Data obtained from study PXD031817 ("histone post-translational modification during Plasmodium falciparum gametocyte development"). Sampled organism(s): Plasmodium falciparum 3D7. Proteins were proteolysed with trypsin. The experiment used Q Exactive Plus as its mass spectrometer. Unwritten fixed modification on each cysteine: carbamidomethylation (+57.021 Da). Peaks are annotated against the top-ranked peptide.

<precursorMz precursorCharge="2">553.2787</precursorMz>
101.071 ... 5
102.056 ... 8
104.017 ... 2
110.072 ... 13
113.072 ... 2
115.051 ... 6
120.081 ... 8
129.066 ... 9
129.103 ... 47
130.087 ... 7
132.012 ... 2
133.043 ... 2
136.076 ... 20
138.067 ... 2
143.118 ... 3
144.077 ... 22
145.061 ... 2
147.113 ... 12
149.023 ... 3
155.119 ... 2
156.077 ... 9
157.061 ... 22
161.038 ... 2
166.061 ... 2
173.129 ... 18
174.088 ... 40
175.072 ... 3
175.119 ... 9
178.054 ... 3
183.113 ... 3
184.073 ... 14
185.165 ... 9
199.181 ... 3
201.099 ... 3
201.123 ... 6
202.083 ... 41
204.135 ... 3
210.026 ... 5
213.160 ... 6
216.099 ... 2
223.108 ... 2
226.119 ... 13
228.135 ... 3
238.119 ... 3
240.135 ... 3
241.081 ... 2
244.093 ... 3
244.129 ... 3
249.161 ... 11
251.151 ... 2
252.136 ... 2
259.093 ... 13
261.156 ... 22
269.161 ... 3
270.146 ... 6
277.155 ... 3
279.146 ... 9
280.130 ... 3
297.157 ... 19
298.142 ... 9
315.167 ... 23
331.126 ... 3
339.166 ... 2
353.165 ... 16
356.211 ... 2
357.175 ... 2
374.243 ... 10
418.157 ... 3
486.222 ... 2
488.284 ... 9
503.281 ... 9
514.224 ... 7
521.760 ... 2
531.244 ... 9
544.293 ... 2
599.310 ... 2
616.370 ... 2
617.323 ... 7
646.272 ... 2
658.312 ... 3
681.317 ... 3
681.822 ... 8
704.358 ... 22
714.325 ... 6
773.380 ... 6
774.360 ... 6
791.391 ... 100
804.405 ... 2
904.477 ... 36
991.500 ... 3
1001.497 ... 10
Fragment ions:
102.056 imm. E
129.103 y1-H2O
130.087 y1-NH3
147.113 y1
157.061 SS-H2O internal
173.129 SI-CO internal
174.088 a2
175.072 SS internal
183.113 SI-H2O internal
184.073 b2-H2O
201.123 SI internal
202.083 b2
216.099 EN-CO internal
228.135 NL internal
244.093 EN internal
244.129 y2-NH3
261.156 y2
297.157 b3-H2O
298.142 b3-NH3
315.167 b3
331.126 SEN internal
339.166 ENL-H2O internal
357.175 ENL internal
374.243 y3
418.157 SSEN internal
488.284 y4
599.310 y5-H2O
617.323 y5
704.358 y6
773.380 y7-H2O
774.360 y7-NH3
791.391 y7
904.477 y8
991.500 y9
Peptide call: NSISSENLNK (0.99)
Mods: none
Precursor neutral mass: 1104.543 Da